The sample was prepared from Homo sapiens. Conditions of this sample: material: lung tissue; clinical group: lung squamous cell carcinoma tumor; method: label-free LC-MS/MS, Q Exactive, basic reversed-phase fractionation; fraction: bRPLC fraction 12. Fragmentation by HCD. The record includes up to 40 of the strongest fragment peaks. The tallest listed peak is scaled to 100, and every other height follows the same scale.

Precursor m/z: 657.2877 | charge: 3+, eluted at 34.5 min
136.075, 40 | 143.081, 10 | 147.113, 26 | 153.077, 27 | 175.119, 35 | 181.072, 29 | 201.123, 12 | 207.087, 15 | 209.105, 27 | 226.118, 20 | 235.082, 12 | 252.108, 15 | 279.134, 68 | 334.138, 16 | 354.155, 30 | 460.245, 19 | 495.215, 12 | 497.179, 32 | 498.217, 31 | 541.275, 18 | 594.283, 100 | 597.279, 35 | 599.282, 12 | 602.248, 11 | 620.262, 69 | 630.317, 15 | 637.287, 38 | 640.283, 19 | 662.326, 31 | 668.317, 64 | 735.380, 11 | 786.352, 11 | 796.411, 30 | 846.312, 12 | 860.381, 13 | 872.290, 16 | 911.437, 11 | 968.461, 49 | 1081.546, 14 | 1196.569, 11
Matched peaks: 136.075 is imm Y; 153.077 is a1; 175.119 is y1; 181.072 is b1; 252.108 is b2; 334.138 is int(AFD); 498.217 is y3; 541.275 is y9²⁺; 597.279 is y4; 668.317 is y5; 796.411 is y6; 911.437 is y7; 968.461 is y8; 1081.546 is y9; 1196.569 is y10
Peptide matches:
1. [Carbamyl]-HAFDMEDLGDKAVYC[Carbamidomethyl]R (99%)
Mods: carbamylation on the N-terminus and carbamidomethylation on C15
Elemental formula: C83H124N24O28S2
Explained intensity: 40%
Bond coverage: 11 of 15
Protein: CDGSH iron-sulfur domain-containing protein 1 (CISD1, Q9NZ45)
Species: Homo sapiens
Stretches of unproven order: F3-E6, Y14-C15